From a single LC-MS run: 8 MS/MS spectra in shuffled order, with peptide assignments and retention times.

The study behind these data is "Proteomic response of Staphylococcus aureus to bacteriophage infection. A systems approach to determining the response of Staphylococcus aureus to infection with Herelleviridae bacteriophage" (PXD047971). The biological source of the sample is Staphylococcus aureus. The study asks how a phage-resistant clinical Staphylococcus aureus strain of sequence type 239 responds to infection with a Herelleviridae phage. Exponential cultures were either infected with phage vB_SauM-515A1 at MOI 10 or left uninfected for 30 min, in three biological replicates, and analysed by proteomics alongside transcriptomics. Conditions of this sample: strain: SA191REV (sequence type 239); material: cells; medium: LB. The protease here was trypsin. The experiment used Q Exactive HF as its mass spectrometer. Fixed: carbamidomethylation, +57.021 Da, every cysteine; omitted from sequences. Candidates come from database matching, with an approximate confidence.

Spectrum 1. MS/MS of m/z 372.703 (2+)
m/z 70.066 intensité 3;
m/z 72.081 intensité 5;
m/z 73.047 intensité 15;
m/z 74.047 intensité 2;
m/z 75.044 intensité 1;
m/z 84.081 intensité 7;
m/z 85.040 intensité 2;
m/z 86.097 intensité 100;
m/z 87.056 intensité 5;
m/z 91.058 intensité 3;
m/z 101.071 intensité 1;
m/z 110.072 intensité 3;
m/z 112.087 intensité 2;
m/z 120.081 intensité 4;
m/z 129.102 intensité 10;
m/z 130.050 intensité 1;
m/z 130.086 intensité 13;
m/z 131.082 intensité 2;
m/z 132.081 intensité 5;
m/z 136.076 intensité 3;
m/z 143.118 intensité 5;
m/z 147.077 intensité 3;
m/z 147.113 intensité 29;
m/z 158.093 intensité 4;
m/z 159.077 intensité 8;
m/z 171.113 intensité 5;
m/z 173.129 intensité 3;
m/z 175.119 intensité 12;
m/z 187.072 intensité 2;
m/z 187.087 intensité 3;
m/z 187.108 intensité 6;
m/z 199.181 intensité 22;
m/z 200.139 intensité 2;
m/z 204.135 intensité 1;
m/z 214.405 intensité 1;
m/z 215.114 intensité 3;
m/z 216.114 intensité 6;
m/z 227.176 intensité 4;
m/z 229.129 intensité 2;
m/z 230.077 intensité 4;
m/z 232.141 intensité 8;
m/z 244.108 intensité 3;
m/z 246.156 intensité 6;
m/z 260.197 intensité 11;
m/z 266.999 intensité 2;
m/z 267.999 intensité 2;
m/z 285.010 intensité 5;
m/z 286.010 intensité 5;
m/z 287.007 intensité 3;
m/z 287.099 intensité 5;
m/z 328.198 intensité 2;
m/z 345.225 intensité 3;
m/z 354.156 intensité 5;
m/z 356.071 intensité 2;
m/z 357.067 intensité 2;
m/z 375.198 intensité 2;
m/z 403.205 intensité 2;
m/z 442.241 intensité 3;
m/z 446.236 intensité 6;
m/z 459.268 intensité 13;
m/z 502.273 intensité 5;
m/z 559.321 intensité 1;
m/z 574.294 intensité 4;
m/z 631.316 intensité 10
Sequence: LGDNIGR
How sure: 0.99
Fragment ions:
86.097 L/I immonium
459.268 y4
175.119 y1
631.316 y6
232.141 y2
87.056 N immonium
171.113 b2
143.118 a2
287.099 GDN internal
158.093 y1-NH3
574.294 y5
230.077 DN internal
345.225 y3
442.241 y4-NH3
215.114 y2-NH3
112.087 R-NH3 immonium
328.198 y3-NH3
Elution time: 39.2 minutes

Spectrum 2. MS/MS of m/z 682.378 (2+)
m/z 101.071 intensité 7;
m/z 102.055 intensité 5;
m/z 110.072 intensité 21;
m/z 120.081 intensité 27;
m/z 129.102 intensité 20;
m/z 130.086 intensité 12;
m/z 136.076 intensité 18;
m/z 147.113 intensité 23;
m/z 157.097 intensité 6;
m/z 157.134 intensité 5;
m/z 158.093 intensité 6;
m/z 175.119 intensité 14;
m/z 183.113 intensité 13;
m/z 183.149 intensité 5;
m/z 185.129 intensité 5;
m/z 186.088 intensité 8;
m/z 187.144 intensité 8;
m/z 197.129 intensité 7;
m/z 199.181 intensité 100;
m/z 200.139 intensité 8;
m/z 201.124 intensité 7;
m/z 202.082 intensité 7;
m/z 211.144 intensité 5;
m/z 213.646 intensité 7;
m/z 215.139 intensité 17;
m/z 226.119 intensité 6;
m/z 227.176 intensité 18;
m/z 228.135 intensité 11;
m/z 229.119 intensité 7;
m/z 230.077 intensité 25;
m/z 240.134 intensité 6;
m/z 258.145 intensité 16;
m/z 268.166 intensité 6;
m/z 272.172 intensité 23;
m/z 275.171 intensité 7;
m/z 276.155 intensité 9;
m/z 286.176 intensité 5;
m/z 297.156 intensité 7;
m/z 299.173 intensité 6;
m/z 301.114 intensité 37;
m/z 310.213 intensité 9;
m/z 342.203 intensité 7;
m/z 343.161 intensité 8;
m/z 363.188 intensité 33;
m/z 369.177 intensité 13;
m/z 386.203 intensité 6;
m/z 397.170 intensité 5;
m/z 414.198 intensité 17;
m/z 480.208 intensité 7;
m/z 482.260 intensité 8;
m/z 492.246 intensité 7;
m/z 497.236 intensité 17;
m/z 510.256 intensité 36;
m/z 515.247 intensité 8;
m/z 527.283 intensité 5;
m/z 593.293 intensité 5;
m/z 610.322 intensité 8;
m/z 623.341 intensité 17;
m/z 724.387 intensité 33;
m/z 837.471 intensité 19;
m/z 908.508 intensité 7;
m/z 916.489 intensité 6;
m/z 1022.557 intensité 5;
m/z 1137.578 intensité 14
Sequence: IIDNAITLFSEK
How sure: 0.99
Fragment ions:
199.181 a2
301.114 DNA internal
510.256 y4
363.188 y3
724.387 y6
120.081 F immonium
230.077 DN internal
147.113 y1
129.102 y1-H2O
837.471 y7
227.176 b2
414.198 IDNA internal
215.139 IT internal
623.341 y5
258.145 y2-H2O
1137.578 y10
130.086 y1-NH3
276.155 y2
187.144 IT-CO internal
343.161 IDN internal
186.088 NA internal
229.119 ID internal
202.082 DN-CO internal
201.124 ID-CO internal
342.203 b3
197.129 IT-H2O internal
908.508 y8
492.246 y4-H2O
299.173 NAI internal
268.166 AIT-H2O internal
158.093 NA-CO internal
1022.557 y9
286.176 AIT internal
527.283 b5
102.055 E immonium
157.134 AI-CO internal
185.129 AI internal
Elution time: 89.4 minutes

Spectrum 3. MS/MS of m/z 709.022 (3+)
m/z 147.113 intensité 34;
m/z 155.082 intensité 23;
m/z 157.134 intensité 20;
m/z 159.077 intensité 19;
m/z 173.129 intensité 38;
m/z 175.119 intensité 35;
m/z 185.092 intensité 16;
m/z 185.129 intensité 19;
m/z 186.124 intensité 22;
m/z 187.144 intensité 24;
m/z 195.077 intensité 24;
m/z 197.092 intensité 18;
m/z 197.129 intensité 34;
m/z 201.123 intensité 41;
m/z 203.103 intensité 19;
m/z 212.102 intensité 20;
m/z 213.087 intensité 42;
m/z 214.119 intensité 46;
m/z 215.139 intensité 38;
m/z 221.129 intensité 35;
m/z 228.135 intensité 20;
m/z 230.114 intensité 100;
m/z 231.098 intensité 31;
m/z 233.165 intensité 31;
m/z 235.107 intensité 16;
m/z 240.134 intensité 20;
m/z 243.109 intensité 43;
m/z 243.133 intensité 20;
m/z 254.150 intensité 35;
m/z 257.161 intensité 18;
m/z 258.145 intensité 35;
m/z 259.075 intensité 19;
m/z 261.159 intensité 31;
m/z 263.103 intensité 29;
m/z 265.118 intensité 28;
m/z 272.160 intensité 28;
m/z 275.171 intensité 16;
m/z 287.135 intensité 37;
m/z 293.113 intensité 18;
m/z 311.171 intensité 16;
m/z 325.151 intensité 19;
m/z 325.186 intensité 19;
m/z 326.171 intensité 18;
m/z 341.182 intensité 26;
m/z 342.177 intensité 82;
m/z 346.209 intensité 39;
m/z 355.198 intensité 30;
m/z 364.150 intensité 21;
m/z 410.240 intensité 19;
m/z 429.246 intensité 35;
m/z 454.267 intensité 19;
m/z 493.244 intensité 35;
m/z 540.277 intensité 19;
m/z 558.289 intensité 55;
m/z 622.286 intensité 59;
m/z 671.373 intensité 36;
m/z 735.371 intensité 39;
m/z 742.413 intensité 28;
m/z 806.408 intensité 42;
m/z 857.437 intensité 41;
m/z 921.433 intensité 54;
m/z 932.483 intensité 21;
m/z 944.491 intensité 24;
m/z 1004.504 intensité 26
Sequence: VNQIGTLTETFDAIEM(ox)AQK
How sure: 0.99
Fragment ions:
342.177 b3
622.286 y5
558.289 y5-CH4SO
921.433 y8
214.119 b2
806.408 y7
857.437 y8-CH4SO
346.209 y3
735.371 y6
671.373 y6-CH4SO
258.145 y2-NH3
254.150 IGT-H2O internal
493.244 y4
429.246 y4-CH4SO
147.113 y1
272.160 IGT internal
742.413 y7-CH4SO
1004.504 y9-CH4SO
186.124 a2
364.150 TFD internal
325.151 b3-NH3
257.161 y2-H2O
197.092 b2-NH3
275.171 y2
Elution time: 102.0 minutes

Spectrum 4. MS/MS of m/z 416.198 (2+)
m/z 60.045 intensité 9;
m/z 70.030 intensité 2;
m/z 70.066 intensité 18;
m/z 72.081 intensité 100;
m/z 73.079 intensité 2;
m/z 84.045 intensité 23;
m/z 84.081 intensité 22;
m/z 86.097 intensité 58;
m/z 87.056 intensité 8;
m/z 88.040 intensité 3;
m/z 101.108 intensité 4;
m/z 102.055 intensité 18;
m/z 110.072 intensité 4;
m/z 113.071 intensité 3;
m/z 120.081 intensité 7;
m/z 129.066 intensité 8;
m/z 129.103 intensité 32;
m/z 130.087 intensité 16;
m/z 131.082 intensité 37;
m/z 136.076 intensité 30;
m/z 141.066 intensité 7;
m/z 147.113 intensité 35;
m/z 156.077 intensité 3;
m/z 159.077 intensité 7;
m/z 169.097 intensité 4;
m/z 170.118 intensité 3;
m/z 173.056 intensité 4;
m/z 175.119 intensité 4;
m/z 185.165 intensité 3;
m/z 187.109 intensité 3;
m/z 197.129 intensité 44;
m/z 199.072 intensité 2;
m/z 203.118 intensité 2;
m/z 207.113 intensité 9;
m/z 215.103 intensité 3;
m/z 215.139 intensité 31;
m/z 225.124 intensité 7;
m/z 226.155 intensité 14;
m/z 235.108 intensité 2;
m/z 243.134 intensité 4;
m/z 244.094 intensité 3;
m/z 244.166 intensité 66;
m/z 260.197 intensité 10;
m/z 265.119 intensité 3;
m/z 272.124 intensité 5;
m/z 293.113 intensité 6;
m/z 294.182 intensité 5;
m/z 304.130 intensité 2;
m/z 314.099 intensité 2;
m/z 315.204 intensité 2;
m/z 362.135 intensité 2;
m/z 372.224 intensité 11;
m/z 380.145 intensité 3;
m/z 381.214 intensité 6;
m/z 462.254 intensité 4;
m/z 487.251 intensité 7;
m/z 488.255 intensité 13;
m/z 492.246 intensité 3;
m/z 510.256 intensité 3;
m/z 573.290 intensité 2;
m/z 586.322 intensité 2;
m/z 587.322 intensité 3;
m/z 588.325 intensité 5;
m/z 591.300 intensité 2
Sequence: SAYESFK
How sure: 0.98
Fragment ions:
131.082 a2
147.113 y1
129.103 y1-H2O
136.076 Y immonium
84.045 E-H2O immonium
84.081 K-NH3 immonium
102.055 E immonium
130.087 y1-NH3
60.045 a1
141.066 b2-H2O
159.077 b2
120.081 F immonium
381.214 y3
294.182 y2
101.108 K immonium
380.145 YES internal
510.256 y4
492.246 y4-H2O
362.135 YES-H2O internal
304.130 b3-H2O
Elution time: 43.1 minutes

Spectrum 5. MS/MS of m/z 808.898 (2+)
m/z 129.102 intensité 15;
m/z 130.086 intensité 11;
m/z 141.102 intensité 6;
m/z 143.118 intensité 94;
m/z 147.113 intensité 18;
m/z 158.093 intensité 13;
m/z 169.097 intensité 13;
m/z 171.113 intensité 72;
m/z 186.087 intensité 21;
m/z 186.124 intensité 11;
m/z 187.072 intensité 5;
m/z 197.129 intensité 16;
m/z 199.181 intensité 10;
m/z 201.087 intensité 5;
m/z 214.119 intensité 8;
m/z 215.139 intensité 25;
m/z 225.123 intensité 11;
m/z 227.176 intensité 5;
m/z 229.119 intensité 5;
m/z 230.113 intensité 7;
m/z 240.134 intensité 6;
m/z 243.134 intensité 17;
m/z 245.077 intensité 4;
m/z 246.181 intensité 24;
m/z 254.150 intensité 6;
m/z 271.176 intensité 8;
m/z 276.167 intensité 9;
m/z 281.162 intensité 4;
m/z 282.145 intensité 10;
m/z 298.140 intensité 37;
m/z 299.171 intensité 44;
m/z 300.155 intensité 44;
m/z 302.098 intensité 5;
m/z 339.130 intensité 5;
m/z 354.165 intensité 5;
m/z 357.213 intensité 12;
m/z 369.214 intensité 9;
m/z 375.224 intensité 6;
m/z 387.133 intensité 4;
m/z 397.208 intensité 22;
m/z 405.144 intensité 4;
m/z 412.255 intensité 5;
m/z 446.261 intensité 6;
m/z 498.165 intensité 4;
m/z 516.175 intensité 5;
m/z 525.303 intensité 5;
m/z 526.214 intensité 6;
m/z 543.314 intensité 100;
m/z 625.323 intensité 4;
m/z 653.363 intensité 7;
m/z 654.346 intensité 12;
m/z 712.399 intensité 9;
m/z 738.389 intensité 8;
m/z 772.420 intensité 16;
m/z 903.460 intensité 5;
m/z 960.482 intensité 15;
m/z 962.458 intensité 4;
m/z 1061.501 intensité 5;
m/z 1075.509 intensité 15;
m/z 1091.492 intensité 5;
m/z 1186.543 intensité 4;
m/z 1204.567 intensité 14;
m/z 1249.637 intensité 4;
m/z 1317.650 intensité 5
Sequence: GIELEDGMTQPAEVK
How sure: 0.99
Fragment ions:
543.314 y5
143.118 a2
171.113 b2
300.155 b3
298.140 PAE internal
215.139 IE-CO internal
246.181 y2
397.208 PAEV internal
147.113 y1
243.134 IE internal
772.420 y7
1075.509 y10
960.482 y9
129.102 y1-H2O
169.097 PA internal
654.346 y6-NH3
357.213 y3-H2O
130.086 y1-NH3
225.123 IE-H2O internal
282.145 b3-H2O
230.113 TQ internal
653.363 y6-H2O
446.261 y4
375.224 y3
141.102 PA-CO internal
302.098 EDG internal
201.087 AE internal
525.303 y5-H2O
903.460 y8
229.119 EV internal
1186.543 y11-H2O
245.077 ED internal
405.144 DGMT internal
Elution time: 69.0 minutes

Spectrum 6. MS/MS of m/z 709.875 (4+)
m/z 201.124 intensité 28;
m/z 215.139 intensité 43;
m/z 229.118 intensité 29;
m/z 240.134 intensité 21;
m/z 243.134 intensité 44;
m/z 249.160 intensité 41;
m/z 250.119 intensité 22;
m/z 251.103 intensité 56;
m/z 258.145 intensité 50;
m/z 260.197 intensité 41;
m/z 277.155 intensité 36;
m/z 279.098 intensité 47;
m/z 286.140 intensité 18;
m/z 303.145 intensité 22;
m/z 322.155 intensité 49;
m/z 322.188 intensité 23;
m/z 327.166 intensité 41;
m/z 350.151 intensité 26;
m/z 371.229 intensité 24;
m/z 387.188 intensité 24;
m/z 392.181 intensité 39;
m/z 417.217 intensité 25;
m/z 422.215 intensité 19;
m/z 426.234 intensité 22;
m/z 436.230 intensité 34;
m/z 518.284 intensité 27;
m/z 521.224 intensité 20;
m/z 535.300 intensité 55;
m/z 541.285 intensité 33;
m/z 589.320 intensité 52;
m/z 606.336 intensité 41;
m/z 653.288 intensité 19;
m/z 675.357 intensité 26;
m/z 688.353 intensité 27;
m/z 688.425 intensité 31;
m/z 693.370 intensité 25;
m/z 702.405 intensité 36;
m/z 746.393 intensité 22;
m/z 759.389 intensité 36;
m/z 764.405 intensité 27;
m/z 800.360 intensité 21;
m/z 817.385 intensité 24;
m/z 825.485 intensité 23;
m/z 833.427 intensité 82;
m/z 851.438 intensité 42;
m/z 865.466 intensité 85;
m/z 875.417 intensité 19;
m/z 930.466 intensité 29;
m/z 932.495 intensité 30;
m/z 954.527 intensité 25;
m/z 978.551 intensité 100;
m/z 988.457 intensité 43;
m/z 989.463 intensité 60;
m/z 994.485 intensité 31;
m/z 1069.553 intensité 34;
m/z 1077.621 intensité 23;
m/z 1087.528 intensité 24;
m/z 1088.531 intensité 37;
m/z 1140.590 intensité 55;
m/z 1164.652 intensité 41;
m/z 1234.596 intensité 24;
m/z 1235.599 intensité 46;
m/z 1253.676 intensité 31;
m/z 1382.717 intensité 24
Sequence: IAHNVASASVLDYLELADEHSIVELK
How sure: 0.99
Fragment ions:
833.427 b9-H2O
535.300 b5
1140.590 y10
258.145 VAS internal
851.438 b9
606.336 b6
260.197 y2
392.181 LDY internal
436.230 b4
1069.553 y9
1253.676 y11
688.425 y6
932.495 b10-H2O
764.405 b8
675.357 b7-H2O
417.217 b9-H2O^2
954.527 y8
693.370 b7
371.229 y3-H2O
1382.717 y12
825.485 y7
322.188 b3
746.393 b8-H2O
240.134 VAS-H2O internal
521.224 DYLE internal
422.215 AHNV internal
Likely co-fragmented peptide: YWASLGDVFVNDAFGTAHR (3+), giving b2 350.151, y5 541.285, y6 688.353, y7 759.389, y9 988.457, y10 1087.528, y11 1234.596
Elution time: 104.4 minutes

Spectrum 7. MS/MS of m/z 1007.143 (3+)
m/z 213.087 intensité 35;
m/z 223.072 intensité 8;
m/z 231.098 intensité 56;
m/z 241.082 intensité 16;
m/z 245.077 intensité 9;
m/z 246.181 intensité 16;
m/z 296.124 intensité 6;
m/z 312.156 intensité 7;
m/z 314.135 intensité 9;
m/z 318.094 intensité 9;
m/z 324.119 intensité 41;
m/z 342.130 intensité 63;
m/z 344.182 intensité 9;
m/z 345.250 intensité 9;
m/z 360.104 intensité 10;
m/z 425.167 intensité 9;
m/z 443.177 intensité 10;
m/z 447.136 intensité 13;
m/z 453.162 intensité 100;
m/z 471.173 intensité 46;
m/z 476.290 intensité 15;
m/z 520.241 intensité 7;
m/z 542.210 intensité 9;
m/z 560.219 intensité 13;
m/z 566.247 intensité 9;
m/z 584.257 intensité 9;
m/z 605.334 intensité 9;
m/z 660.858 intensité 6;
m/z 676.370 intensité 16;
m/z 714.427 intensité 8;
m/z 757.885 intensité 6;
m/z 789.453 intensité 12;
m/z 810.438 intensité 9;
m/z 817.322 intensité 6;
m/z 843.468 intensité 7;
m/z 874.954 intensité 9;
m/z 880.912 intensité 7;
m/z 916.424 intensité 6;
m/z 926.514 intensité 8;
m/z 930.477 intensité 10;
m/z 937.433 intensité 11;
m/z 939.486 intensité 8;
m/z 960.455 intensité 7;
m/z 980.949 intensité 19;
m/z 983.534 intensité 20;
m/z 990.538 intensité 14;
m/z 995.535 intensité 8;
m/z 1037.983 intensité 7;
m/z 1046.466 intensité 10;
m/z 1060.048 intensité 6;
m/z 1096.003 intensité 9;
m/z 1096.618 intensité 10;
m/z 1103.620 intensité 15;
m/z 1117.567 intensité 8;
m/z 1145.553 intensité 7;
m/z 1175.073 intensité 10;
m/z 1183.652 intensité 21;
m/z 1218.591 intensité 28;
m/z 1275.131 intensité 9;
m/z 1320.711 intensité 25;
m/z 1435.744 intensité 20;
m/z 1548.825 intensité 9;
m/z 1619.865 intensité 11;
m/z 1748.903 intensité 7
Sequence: (pyro)-QETELSDDELQEAIDHSLGHLAEMVVK
How sure: 0.99
Fragment ions:
453.162 b4-H2O
342.130 b3
231.098 ET internal
471.173 b4
324.119 b3-H2O
213.087 a2
1218.591 y22^2
1320.711 y12
1183.652 y11
1435.744 y13
983.534 y9
676.370 y6
246.181 y2
241.082 b2
476.290 y4
447.136 SDDE internal
789.453 y7
1619.865 y15
1175.073 y21^2
1096.618 y10
930.477 y17-NH3^2
360.104 DDE internal
443.177 a4
345.250 y3
318.094 SDD internal
605.334 y5
245.077 DE internal
314.135 a3
344.182 TEL internal
1548.825 y14
810.438 y15^2
874.954 y16^2
1275.131 y23^2
584.257 b5
566.247 b5-H2O
1117.567 y20^2
926.514 y8
995.535 y18^2
223.072 b2-H2O
1748.903 y16
660.858 y12^2
1060.048 y19^2
Elution time: 120.3 minutes

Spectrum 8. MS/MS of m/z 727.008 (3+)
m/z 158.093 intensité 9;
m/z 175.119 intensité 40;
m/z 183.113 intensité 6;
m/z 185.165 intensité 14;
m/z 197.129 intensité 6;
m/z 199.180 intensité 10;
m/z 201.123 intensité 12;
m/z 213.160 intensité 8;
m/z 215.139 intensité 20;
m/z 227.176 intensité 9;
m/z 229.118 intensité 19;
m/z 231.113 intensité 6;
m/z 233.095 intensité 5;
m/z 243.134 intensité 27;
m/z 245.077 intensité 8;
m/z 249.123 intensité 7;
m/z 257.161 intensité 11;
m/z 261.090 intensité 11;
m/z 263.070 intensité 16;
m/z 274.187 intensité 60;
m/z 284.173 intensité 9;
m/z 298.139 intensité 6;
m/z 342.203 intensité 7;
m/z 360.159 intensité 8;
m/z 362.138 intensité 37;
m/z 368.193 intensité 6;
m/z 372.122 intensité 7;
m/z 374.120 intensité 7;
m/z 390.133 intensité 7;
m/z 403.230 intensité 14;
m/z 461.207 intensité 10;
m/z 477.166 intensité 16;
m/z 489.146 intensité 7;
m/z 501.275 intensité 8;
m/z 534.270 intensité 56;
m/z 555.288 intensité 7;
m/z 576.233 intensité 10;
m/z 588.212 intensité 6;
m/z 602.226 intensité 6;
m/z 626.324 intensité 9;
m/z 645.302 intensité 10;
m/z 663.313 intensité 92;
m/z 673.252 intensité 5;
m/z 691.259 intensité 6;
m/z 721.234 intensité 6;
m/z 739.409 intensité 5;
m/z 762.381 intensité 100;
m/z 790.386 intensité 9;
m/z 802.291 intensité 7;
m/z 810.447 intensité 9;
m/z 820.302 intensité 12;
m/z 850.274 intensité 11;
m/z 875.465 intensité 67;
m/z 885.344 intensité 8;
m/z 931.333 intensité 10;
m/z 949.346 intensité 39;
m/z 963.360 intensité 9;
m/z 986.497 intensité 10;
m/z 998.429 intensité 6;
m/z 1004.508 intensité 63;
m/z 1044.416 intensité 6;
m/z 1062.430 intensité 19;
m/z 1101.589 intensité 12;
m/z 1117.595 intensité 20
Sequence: VDM(ox)VDDEELLELVEMEVR
How sure: 0.99
Fragment ions:
762.381 y6
663.313 y5
875.465 y7
1004.508 y8
274.187 y2
534.270 y4
175.119 y1
949.346 b8
362.138 b3
243.134 EL internal
215.139 EL-CO internal
1117.595 y9
1062.430 b9
229.118 VE internal
477.166 DM(ox)VD internal
263.070 DM(ox) internal
403.230 y3
185.165 LV-CO internal
820.302 b7
201.123 VE-CO internal
257.161 y2-NH3
261.090 EM internal
199.180 LL-CO internal
986.497 y8-H2O
931.333 b8-H2O
645.302 y5-H2O
576.233 b5
461.207 b4
158.093 y1-NH3
227.176 LL internal
213.160 LV internal
885.344 b8-CH4SO
245.077 DE internal
360.159 VEM internal
342.203 ELV internal
372.122 EME-H2O internal
374.120 DEE internal
802.291 b7-H2O
489.146 DDEE internal
390.133 EME internal
1044.416 b9-H2O
298.139 b3-CH4SO
691.259 b6
998.429 b9-CH4SO
233.095 EM-CO internal
673.252 b6-H2O
Elution time: 117.8 minutes